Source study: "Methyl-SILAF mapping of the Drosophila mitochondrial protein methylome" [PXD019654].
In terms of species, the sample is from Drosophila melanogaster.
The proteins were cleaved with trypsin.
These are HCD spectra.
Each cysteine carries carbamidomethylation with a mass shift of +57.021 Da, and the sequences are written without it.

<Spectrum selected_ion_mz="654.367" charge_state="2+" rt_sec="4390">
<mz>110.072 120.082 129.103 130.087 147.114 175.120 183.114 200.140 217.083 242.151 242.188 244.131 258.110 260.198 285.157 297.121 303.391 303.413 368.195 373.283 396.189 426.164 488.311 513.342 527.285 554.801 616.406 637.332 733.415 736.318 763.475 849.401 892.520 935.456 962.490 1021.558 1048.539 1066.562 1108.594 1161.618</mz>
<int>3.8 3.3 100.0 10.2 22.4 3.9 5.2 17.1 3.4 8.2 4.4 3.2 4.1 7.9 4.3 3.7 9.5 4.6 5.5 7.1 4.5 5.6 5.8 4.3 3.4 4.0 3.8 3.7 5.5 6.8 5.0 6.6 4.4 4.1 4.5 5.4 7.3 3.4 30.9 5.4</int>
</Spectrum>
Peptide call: AKSEEFKDIIK
Posterior probability: 0.99
PTMs: none; Elemental formula: C59H98N14O19; Calculated monoisotopic mass: 1306.7133 Da; Matched intensity: 73%; Bonds covered: 9 of 10; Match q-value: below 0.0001; Protein: fumarate hydratase (Fum1, Q8SXM1); Location: 205-215; Species: Drosophila melanogaster; Precursor neutral mass: 1306.719 Da
Annotated peaks: 120.082 is immonium F | 129.103 is y1-18 | 130.087 is y1-17 | 147.114 is y1 | 183.114 is b2-17 | 200.140 is b2 | 217.083 is internal SE | 242.188 is y2-18 | 244.131 is internal KD | 260.198 is y2 | 373.283 is y3 | 488.311 is y4 | 554.801 is y9^2 | 616.406 is y5 | 763.475 is y6 | 892.520 is y7 | 935.456 is b8 | 1021.558 is y8 | 1048.539 is b9 | 1108.594 is y9 | 1161.618 is b10